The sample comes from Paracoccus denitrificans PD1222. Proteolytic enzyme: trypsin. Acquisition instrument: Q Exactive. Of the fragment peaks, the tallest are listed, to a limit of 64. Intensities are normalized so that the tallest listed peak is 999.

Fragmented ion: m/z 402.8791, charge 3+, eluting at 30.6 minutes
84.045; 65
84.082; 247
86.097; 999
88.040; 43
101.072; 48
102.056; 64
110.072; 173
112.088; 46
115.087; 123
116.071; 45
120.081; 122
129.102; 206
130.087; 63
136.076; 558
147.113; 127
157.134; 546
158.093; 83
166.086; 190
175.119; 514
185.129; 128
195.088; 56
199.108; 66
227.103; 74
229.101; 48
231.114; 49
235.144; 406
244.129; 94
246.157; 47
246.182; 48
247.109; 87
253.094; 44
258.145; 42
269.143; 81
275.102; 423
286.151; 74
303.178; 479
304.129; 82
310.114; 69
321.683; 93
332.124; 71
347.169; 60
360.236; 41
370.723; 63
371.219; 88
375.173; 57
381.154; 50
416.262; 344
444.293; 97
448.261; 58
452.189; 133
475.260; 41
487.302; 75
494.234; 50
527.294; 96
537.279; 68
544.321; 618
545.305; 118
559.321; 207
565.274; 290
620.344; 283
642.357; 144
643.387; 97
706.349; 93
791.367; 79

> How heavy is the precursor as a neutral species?
Applying (m/z − 1.00728) × 3 yields 1205.615 Da.

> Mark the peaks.
175.119 = y_1 +R; 246.157 = y_2 +A; 303.178 = y_3 +G; 416.262 = y_4 +I; 545.305 = y_5 +E; 642.357 = y_6 +P; 321.683 = y_6²⁺; 452.189 = b_5; 565.274 = b_6 +L; 791.367 = b_8 +PE; 158.093 = y_1-NH3; 286.151 = y_3-NH3; 527.294 = y_5-H2O; 115.087 = a_2; 537.279 = a_6; 310.114 = int. GHD; 381.154 = int. AGHD; 84.045 = imm E-H2O; 86.097 = imm L/I; 88.040 = imm D; 102.056 = imm E; 110.072 = imm H; 112.088 = imm R-NH3

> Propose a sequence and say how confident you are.
1) AAGHDLPEIGAR [99%]

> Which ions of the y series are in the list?
y1, y2, y3, y4, y5 and y6.

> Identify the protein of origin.
2-octaprenylphenol hydroxylase (Pden_4510, A1BAN0), residues 261 to 272.

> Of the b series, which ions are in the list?
b5, b6 and b8.

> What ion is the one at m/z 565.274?
m/z 565.274, ion b_6, the first 6 residues (AAGHDL), charge 1+.